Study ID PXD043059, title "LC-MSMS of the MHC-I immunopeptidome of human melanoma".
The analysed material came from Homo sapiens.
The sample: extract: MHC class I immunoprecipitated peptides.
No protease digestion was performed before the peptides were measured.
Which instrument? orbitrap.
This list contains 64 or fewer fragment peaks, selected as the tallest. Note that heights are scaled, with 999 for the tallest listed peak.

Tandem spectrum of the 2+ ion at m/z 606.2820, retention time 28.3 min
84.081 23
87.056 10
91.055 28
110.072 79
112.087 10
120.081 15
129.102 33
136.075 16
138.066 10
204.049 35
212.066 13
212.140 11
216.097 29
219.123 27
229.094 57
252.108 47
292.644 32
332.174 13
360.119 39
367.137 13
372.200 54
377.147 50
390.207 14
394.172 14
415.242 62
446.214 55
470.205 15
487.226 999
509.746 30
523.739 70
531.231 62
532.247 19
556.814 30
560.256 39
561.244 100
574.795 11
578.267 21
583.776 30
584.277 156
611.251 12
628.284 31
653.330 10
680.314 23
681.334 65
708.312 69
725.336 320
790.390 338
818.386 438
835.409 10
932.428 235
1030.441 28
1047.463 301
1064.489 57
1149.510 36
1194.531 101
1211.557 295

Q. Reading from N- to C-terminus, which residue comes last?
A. F, phenylalanine.

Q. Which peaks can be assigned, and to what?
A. 394.172 (y3) | 531.231 (y4) | 628.284 (y5) | 725.336 (y6) | 216.097 (b2) | 372.200 (b3) | 487.226 (b4) | 584.277 (b5) | 292.644 (b5 2+) | 681.334 (b6) | 818.386 (b7) | 932.428 (b8) | 523.739 (b9 2+) | 377.147 (y3-NH3) | 611.251 (y5-NH3) | 708.312 (y6-NH3) | 470.205 (b4-NH3) | 790.390 (a7) | 1211.557 (parent) | 229.094 (internal-NN) | 252.108 (internal-HN) | 332.174 (internal-PPH) | 446.214 (internal-PPHN) | 560.256 (internal-PPHNN) | 87.056 (N immonium) | 110.072 (H immonium) | 112.087 (R-NH3 immonium) | 120.081 (F immonium)

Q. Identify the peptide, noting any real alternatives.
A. SQRDPPHNNF 0.99

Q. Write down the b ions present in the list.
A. b2, b3, b4, b5, b6, b7, b8 and b9.